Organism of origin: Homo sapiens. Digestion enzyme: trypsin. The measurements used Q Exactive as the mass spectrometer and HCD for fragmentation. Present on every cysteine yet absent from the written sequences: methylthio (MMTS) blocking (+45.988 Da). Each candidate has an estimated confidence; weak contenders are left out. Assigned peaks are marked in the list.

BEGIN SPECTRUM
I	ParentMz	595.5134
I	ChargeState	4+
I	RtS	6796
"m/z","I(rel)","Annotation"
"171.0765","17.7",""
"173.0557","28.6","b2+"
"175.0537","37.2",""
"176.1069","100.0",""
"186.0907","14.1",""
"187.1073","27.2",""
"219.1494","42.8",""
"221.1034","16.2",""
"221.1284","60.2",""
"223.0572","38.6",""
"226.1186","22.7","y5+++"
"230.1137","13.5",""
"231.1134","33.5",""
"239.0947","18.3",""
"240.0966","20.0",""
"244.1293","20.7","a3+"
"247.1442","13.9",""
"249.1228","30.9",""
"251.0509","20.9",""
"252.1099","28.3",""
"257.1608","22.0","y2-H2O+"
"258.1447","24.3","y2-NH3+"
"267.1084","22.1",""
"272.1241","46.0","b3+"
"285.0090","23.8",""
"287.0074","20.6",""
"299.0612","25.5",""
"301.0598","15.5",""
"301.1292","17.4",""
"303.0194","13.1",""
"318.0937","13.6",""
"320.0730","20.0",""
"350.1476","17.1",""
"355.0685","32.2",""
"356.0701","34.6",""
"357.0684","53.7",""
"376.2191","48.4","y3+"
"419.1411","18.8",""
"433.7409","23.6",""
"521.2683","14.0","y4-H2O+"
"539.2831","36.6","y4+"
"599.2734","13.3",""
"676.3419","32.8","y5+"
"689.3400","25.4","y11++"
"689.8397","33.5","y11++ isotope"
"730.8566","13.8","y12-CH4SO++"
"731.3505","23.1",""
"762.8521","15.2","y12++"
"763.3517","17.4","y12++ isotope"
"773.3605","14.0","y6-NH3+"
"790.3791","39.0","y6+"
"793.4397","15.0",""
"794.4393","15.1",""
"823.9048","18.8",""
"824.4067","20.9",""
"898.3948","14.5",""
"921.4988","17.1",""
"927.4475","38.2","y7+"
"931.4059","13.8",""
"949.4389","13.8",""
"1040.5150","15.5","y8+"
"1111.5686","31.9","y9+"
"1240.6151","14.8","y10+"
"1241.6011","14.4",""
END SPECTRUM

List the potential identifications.
GDVFTCSVM[Oxidation]HEALHNHYTQK - 99%